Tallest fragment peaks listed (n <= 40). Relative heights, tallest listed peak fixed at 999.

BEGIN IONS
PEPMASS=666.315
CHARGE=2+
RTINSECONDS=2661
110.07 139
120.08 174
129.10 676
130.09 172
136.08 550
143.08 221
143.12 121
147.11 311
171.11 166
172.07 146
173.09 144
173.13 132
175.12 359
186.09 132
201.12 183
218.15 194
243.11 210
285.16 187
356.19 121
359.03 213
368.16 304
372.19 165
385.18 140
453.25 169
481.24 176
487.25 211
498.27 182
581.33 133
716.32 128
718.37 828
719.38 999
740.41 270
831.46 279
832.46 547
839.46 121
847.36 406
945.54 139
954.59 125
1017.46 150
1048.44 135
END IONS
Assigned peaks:
y1-H2O	129.10
y1-NH3	130.09
y1	147.11
a2	173.13
b2	201.12
y2	218.15
internal NGI	285.16
b4	372.19
y5	487.25
y7	716.32
y8	847.36
y10	1017.46
Candidates, best first: {"ISNGIMDNPGDAK": "confident, 99%"}
PTMs: none
Formula: C54H90N16O21S
Bonds covered: 8 of 12
Observed mass: 1330.615 Da

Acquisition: Cleaved with trypsin.